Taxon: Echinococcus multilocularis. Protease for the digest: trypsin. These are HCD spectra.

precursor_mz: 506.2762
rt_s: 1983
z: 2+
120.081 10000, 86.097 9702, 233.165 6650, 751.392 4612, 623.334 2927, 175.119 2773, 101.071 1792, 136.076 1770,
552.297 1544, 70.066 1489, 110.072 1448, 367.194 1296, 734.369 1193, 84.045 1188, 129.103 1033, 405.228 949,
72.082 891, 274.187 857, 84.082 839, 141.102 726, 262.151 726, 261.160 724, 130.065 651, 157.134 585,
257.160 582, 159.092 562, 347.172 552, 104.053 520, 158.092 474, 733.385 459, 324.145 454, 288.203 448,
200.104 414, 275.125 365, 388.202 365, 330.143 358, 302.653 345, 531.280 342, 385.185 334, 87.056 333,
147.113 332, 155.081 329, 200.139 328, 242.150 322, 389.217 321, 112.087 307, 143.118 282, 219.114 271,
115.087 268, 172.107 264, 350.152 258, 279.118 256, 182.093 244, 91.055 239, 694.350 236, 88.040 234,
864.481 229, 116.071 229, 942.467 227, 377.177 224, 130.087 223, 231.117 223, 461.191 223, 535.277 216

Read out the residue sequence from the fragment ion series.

The precursor has m/z 506.2762 and charge 2+, which gives a neutral mass of 1010.538 Da.

y-ion series, C-terminus onward, starting at 19.018 (water plus a proton):
y1 175.119: +156.101 = R
y2 274.187: +99.068 = V
y3 405.228: +131.041 = M
y4 552.297: +147.069 = F
y5 623.334: +71.037 = A
y6 751.392: +128.058 = Q
y7 864.481: +113.089 = L/I
Remaining mass between the last y ion and MH+: 147.06 = F

We read the b series from the N-terminus, starting from a proton (1.007):
b2 261.160: +260.153 = a gap that could be F + L/I
b3 389.217: +128.057 = Q

The peptide assignment is FIQAFMVR, for which the calculated mass is 1010.537 Da. The masses do not tell L from I, so that choice is not read from the ladders.

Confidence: almost certain
Identified fragments:
* 72.082 = Imm-V
* 84.045 = Imm-Q-NH3
* 86.097 = Imm-L/I
* 101.071 = Imm-Q
* 104.053 = Imm-M
* 112.087 = Imm-R-NH3
* 120.081 = Imm-F
* 158.092 = y1-NH3
* 172.107 = int. QA-CO
* 175.119 = y1
* 200.104 = int. QA
* 219.114 = int. AF
* 231.117 = int. MV
* 233.165 = a2
* 242.150 = int. IQ
* 257.160 = y2-NH3
* 261.160 = b2
* 274.187 = y2
* 279.118 = int. FM
* 347.172 = int. QAF
* 350.152 = int. AFM
* 388.202 = y3-NH3
* 389.217 = b3
* 405.228 = y3
* 552.297 = y4
* 623.334 = y5
* 734.369 = y6-NH3
* 751.392 = y6
* 864.481 = y7